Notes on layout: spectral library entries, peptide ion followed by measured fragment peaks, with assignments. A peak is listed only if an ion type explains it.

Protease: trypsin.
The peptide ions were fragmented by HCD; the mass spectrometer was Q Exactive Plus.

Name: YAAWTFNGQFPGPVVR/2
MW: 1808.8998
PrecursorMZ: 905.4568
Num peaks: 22
120.081 65 imm. F
136.076 87 imm. Y
155.081 10 internal PG
159.092 100 imm. W
169.133 9 internal PV-CO
175.119 58 y1
197.129 14 internal PV
207.113 46 a2
230.129 13 internal AW-CO
235.107 83 b2
258.123 20 internal AW
274.187 20 y2
306.145 37 b3
351.204 12 internal PGPV
607.357 11 y6-NH3
624.383 90 y6
771.452 26 y7
836.380 13 b7-H2O
956.529 23 y9
1053.541 11 y10-NH3
1070.576 21 y10
1318.691 23 y12
Conf.: high, 99%

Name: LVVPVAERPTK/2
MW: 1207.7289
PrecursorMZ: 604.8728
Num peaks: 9
129.102 98 y1-H2O
130.086 22 y1-NH3
147.113 35 y1
185.165 90 a2
213.160 100 b2
501.317 6 y4
701.398 20 y6
800.464 5 y7
897.517 36 y8
Conf.: high, 99%

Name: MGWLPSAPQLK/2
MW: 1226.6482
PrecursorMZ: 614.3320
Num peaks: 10
129.102 32 y1-H2O
130.086 13 y1-NH3
147.113 17 y1
159.092 100 imm. W
189.069 5 b2
260.197 7 y2
339.204 6 internal PQL
375.148 26 b3
485.310 19 y4
740.431 17 y7
Conf.: high, 99%

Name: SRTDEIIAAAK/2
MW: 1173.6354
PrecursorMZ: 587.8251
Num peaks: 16
129.102 100 y1-H2O
130.086 46 y1-NH3
147.113 54 y1
200.139 8 y2-H2O
201.123 6 y2-NH3
214.118 8 internal AAA
218.150 24 y2
227.115 5 b2-NH3
289.187 8 y3
360.225 7 y4
460.215 7 b4
702.342 10 b6
815.425 8 b7
886.460 13 b8
929.508 5 a9
957.496 8 b9
Conf.: high, 99%